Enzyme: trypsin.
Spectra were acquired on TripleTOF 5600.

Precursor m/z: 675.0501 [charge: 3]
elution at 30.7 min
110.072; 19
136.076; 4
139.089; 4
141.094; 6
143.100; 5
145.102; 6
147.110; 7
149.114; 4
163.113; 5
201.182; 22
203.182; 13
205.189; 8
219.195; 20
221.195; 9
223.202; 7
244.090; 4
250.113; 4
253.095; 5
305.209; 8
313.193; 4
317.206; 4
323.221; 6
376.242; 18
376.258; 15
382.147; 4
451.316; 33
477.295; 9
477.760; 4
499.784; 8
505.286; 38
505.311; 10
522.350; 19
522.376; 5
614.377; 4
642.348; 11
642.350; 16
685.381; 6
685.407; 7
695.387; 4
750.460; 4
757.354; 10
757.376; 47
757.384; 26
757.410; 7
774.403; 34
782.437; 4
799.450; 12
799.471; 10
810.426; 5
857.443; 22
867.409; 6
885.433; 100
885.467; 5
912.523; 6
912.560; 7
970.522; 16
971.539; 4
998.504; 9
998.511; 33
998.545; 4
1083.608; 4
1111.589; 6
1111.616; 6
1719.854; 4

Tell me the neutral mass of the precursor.
Evaluating 3 × (m/z − 1.00728) gives 2022.128 Da.

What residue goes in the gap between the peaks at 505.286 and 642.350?
The two peaks differ by 137.064; this matches histidine (H), residue mass 137.059.

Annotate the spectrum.
451.316 = y1, 522.350 = y2, 685.407 = y3, 799.471 = y4, 912.560 = y5, 376.242 = b1, 505.286 = b2, 642.350 = b3, 757.376 = b4, 885.433 = b5, 998.511 = b6, 1111.616 = b7, 782.437 = y4-NH3, 867.409 = b5-H2O, 477.295 = a2, 857.443 = a5, 970.522 = a6, 1083.608 = a7, 244.090 = internal DQ, 110.072 = imm(H), 136.076 = imm(Y), 305.209 = cleaved tag

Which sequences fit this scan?
(itraq8)-AEHDQLLLNYAK(itraq8)
Probability correct: 99%

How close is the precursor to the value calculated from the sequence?
Calculated m/z 675.0526 implies an error of -3.7 ppm.

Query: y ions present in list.
y1, y2, y3, y4 and y5.

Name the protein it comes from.
Lamin B1 (LMNB1, A0ABI7YMP2), residues 149 to 160.